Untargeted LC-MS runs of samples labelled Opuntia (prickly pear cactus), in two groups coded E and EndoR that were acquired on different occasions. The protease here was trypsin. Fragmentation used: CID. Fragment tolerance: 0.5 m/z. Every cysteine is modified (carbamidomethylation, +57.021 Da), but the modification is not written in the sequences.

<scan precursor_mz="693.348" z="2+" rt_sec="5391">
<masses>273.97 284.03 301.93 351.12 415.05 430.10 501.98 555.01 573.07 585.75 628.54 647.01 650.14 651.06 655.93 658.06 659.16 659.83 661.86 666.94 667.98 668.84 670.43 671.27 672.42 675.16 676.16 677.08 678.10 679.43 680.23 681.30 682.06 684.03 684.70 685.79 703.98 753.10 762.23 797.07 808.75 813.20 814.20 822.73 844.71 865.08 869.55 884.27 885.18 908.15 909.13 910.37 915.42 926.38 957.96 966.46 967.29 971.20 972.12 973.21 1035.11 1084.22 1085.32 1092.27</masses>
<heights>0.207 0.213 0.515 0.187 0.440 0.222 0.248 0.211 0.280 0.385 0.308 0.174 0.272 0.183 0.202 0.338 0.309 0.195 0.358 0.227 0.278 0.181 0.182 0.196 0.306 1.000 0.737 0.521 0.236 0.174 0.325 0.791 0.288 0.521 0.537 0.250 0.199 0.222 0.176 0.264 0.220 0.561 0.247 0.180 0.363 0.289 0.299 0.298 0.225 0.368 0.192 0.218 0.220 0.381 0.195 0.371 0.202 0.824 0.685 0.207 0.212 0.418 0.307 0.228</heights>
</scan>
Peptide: DWLSAYWLGFK, near certain
Elemental formula: C70H92N14O16 | Explained intensity: 28% | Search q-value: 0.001
Fragment matches: {"351.12": "y(3)", "650.14": "y(5)", "813.20": "y(6)", "884.27": "y(7)", "971.20": "y(8)", "1084.22": "y(9)", "301.93": "b(2)", "415.05": "b(3)", "501.98": "b(4)", "573.07": "b(5)", "1092.27": "b(9)", "555.01": "b(5)-H2O", "273.97": "a(2)", "684.03": "prec-H2O++", "814.20": "y(6) iso1", "1085.32": "y(9) iso1"}